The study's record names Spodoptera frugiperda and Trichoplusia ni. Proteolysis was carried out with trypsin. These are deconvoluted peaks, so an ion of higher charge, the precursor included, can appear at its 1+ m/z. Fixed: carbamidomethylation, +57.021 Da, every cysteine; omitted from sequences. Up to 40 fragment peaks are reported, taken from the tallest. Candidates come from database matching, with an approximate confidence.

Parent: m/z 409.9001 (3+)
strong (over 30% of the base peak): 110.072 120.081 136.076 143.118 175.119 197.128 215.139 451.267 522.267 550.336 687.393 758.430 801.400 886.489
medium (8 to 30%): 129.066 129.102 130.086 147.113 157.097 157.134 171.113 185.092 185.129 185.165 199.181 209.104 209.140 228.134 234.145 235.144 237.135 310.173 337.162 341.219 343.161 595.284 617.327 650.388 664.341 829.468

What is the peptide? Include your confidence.
  ELVGAAHVYLR	confident, 99%

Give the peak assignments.
y1+ (175.119), y3+ (451.267), y4+ (550.336), y5+ (687.393), y6+ (758.430), y7+ (829.468), y8+ (886.489), a2+ (215.139), int(GA) (129.066), int(VG-CO) (129.102), int(VG) (157.097), int(AH) (209.104), int(HV-CO) (209.140), int(VGA) (228.134), int(HV) (237.135), int(GAAH) (337.162), int(LVGA) (341.219), imm H (110.072), imm Y (136.076)

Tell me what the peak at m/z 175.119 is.
The peak at m/z 175.119 comes from y1+, that is, the last residue (R), charge 1+.

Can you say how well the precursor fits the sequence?
Error +1.1 ppm vs. calculated m/z 409.8997.

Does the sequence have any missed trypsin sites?
No missed sites.